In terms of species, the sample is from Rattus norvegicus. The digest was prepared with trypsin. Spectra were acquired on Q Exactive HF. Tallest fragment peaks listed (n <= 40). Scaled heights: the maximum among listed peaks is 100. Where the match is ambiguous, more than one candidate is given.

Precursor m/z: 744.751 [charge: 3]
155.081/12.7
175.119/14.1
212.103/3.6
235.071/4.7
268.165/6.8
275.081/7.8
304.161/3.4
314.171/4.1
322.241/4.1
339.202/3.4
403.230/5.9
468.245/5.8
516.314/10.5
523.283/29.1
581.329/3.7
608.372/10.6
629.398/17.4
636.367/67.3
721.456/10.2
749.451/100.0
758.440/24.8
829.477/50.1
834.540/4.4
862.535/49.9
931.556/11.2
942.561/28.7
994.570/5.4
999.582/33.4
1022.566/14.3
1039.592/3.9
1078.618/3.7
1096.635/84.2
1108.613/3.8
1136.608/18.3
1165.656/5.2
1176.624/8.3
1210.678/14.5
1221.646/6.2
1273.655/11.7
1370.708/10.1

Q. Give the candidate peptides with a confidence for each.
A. [+304.2071]-W[+31.9898]LLLC[+57.0215]NPGLAEIIVER
Match confidence: fairly high
Other contenders: none

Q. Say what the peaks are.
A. internal PG = 155.081, y1 = 175.119, internal NP = 212.103, internal PGL = 268.165, internal C[+57.0215]N = 275.081, y2 = 304.161, internal LAE = 314.171, internal PGLA = 339.202, y3 = 403.230, internal PGLAE = 468.245, y4 = 516.314, b1 = 523.283, internal PGLAEI = 581.329, a2 = 608.372, y5 = 629.398, b2 = 636.367, a3 = 721.456, b3 = 749.451, y6 = 758.440, y7 = 829.477, a4 = 834.540, b4 = 862.535, y8 = 942.561, a5 = 994.570, y9 = 999.582, b5 = 1022.566, y10-18 = 1078.618, y10 = 1096.635, a6 = 1108.613, b6 = 1136.608, y11 = 1210.678, b8-17 = 1273.655, y12 = 1370.708